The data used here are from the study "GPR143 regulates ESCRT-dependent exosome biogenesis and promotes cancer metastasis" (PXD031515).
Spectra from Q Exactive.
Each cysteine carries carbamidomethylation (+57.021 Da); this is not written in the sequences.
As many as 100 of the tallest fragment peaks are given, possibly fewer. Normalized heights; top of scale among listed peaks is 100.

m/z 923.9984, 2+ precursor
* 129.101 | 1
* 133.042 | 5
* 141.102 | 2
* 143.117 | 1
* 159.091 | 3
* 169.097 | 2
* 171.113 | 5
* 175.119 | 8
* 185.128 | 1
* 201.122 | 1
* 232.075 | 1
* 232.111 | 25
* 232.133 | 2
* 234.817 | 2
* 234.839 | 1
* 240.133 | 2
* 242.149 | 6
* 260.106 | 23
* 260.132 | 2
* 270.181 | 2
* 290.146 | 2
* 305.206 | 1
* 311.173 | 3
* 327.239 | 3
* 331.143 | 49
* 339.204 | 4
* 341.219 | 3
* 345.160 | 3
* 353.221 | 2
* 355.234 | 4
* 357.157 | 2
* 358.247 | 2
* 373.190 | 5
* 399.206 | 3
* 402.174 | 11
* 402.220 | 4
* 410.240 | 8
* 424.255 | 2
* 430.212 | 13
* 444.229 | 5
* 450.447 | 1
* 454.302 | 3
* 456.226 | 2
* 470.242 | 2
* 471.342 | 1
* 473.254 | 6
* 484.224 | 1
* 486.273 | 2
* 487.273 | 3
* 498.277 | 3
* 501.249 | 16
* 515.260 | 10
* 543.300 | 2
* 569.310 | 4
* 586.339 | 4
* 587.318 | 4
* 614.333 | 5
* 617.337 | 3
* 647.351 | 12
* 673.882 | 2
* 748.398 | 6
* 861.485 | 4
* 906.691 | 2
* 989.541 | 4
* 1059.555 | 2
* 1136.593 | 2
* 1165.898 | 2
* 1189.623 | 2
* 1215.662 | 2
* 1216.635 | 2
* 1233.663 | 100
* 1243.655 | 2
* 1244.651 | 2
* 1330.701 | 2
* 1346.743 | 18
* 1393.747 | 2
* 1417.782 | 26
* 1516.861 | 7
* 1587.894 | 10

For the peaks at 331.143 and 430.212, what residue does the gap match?
Gap of 99.069 observed, consistent with residue mass 99.068 for valine (V).

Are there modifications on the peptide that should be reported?
The answer is no.

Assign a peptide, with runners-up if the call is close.
CVAVALPFQLTPFLDR (very strong, 99%)

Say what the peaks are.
[(1233.663, "y(10)+"), (331.143, "b(3)+"), (1417.782, "y(12)+"), (232.111, "a(2)+"), (260.106, "b(2)+"), (1346.743, "y(11)+"), (501.249, "b(5)+"), (430.212, "b(4)+"), (647.351, "y(5)+"), (1587.894, "y(14)+"), (175.119, "y(1)+"), (1516.861, "y(13)+"), (473.254, "a(5)+"), (242.149, "internal QL"), (748.398, "y(6)+"), (614.333, "b(6)+"), (373.190, "internal PFQ"), (171.113, "internal VA"), (133.042, "a(1)+"), (989.541, "y(8)+"), (587.318, "internal PFQLT"), (861.485, "y(7)+"), (402.220, "a(4)+"), (586.339, "a(6)+"), (355.234, "internal AVAL"), (617.337, "y(10)++"), (341.219, "internal VAVA"), (270.181, "internal VAV"), (1215.662, "y(10)-H2O+"), (673.882, "y(11)++"), (1216.635, "y(10)-NH3+"), (486.273, "y(8)-H2O++"), (290.146, "y(2)+"), (185.128, "internal AL"), (143.117, "internal VA-CO")]

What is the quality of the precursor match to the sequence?
Error in ppm: +0.6 (calculated m/z 923.9978).